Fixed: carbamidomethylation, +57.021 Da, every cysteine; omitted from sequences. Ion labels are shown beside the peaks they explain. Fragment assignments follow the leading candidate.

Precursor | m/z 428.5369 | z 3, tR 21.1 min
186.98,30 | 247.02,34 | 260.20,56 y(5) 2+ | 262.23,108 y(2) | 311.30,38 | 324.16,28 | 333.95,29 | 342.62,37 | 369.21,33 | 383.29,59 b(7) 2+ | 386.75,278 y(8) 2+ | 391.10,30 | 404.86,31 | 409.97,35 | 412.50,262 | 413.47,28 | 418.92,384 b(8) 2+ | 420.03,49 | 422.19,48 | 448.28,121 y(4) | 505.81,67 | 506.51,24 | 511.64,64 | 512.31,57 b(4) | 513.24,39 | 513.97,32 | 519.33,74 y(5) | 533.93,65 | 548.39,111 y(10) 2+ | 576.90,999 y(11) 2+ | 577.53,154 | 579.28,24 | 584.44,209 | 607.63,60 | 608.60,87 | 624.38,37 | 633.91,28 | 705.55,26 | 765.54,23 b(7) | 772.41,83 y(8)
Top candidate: MGWHPGVAGESR (confidence 99%)
Elemental formula: C55H82N18O16S
Mass error: +0.9 ppm
Explained intensity: 59%
Bonds covered: 6 of 11
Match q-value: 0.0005
Precursor neutral mass: 1282.589 Da
Order not shown by the fragments: W3-H4, P5-V7, G9-E10, S11-R12

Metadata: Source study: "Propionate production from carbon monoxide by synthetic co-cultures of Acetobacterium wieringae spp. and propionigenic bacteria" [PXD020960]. Species in the dataset: Acetobacterium wieringae and Anaerotignum neopropionicum DSM 3847. Sample conditions: strain: Acetobacterium wieringae strain JM + Anaerotignum neopropionicum DSM 3847; material: cell pellet; treatment: carbon monoxide with 20 mM acetate; medium: basal medium with 1 mM formate, 0.1 g/L yeast extract, 20 mM acetate, CO/N2/CO2 (50:30:20) headspace; time: day 15; extract: SDS lysate, in-gel trypsin digest; fraction: gel slice 3. Protein digestion was performed with trypsin. Peptides were fragmented with CID and the spectra were recorded on LTQ Orbitrap. Fragment masses are of low resolution, good to about 0.5 m/z.